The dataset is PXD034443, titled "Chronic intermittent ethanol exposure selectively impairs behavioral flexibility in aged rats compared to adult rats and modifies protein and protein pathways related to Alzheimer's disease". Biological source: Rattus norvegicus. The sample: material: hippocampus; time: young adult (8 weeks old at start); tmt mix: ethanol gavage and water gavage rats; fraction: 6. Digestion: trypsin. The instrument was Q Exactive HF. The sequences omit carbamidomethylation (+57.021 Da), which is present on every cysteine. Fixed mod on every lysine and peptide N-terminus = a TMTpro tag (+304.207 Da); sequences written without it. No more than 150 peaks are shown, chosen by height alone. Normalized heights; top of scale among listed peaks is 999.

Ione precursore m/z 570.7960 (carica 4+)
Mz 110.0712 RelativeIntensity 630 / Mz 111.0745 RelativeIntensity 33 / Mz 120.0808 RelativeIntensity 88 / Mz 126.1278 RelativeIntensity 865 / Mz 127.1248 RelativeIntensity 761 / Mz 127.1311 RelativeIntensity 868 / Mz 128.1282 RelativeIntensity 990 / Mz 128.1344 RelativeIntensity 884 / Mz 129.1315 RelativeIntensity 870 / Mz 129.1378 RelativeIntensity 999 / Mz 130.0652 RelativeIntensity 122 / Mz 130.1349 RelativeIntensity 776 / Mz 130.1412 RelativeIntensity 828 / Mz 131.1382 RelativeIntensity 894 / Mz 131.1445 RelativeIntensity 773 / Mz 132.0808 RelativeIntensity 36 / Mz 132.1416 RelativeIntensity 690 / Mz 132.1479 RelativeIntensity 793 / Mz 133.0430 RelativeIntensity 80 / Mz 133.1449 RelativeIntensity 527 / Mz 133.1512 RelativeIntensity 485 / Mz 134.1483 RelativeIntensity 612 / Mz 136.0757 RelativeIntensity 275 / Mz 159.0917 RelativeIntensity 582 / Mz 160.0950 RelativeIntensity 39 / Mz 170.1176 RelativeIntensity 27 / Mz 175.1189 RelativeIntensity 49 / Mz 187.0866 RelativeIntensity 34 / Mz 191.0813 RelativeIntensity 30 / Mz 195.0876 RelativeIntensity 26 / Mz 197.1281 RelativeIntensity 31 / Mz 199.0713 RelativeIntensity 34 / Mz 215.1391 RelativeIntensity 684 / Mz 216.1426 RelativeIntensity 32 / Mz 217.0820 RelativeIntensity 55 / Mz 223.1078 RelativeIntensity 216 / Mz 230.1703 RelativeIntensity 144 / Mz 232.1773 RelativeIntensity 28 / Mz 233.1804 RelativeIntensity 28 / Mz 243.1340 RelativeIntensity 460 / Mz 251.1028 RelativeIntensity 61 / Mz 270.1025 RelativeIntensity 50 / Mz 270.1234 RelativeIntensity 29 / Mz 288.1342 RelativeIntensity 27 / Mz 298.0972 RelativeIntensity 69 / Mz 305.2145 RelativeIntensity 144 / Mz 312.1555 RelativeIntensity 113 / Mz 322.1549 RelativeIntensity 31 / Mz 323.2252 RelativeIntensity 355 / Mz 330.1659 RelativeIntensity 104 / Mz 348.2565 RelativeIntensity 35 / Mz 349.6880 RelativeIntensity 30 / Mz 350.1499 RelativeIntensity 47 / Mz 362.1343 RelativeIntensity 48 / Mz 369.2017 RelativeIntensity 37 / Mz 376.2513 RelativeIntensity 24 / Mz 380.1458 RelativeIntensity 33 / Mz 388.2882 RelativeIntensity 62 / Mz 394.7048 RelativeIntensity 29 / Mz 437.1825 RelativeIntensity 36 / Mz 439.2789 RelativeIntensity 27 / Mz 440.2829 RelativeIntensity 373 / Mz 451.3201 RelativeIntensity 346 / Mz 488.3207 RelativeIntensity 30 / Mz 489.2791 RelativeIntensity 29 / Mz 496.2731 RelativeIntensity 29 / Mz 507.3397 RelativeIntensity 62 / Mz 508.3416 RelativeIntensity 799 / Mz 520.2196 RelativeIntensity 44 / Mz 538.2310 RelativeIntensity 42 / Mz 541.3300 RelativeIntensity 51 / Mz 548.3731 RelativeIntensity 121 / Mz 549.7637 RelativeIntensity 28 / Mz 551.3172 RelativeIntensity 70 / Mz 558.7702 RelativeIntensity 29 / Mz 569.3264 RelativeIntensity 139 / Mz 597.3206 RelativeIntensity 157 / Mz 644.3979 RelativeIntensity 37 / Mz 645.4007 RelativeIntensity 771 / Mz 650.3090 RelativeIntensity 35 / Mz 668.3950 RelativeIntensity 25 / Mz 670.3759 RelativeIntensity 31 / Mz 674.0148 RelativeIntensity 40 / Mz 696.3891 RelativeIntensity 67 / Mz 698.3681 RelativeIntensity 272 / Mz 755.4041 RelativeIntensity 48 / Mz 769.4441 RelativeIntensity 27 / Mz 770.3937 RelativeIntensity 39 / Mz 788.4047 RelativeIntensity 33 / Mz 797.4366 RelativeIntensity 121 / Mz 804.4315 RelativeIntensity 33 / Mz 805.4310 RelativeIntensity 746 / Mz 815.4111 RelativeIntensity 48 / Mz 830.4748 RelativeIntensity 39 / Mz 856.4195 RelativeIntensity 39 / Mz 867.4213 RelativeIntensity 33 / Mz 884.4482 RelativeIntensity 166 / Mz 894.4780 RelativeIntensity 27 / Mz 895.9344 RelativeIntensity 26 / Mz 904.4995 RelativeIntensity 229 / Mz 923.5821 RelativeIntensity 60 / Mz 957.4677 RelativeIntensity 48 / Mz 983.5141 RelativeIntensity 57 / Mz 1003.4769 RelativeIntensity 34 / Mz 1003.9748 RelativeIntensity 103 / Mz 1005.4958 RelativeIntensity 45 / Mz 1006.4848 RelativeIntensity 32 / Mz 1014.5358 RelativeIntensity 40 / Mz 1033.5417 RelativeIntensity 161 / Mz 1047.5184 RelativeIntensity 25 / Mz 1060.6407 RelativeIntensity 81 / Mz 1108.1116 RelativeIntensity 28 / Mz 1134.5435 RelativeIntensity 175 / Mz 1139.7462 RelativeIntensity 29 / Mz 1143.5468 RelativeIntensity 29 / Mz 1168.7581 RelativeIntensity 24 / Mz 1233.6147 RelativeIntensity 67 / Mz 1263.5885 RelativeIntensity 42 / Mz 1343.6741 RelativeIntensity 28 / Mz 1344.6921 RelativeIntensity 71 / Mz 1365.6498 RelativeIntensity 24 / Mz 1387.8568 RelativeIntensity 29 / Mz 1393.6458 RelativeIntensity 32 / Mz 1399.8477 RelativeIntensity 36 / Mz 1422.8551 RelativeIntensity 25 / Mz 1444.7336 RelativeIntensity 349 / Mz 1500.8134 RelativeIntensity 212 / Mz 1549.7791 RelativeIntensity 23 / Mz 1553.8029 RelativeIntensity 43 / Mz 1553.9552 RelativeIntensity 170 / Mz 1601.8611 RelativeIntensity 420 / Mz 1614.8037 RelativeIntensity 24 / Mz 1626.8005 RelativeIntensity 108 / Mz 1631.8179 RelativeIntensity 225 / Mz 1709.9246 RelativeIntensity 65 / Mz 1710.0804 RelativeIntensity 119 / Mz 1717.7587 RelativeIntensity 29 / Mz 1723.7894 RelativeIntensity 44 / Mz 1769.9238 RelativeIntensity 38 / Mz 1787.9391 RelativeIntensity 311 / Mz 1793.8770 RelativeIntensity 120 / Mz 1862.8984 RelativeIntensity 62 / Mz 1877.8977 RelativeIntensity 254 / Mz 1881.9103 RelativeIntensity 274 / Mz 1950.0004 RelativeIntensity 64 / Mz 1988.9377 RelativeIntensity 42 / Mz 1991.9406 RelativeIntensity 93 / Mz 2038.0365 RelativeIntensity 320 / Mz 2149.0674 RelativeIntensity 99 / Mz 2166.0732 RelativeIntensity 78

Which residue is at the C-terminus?
K (lysine).

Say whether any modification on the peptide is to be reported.
No, nothing to report.

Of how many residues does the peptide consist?
It has 13 residues.

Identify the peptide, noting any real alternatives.
IESYWTYEVCHGK
Chance of being right: 0.99
Alternative assignments: n/a

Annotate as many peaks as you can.
451.3201 [y1 +K], 508.3416 [y2 +G], 645.4007 [y3 +H], 805.4310 [y4 +C], 904.4995 [y5 +V], 1033.5417 [y6 +E], 867.4213 [y11²⁺], 797.4366 [b4], 983.5141 [b5 +W], 788.4047 [y4-NH3], 394.7048 [y4-NH3²⁺], 769.4441 [a4], 362.1343 [internal ESY-H2O], 380.1458 [internal ESY], 437.1825 [internal SYW], 538.2310 [internal SYWT], 110.0712 [immonium H], 133.0430 [immonium C(cam)], 136.0757 [immonium Y], 159.0917 [immonium W], 305.2145 [whole tag], 126.1278 [reporter ion], 127.1248 [reporter ion], 127.1311 [reporter ion], 128.1282 [reporter ion], 128.1344 [reporter ion], 129.1315 [reporter ion], 129.1378 [reporter ion], 130.1349 [reporter ion], 130.1412 [reporter ion], 131.1382 [reporter ion], 131.1445 [reporter ion], 132.1416 [reporter ion], 132.1479 [reporter ion], 133.1449 [reporter ion], 133.1512 [reporter ion], 134.1483 [reporter ion], 111.0745 [immonium H+i], 160.0950 [immonium W+i]

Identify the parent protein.
Endoplasmic reticulum lectin (Erlec1, A6JQD3), residues 117 to 129.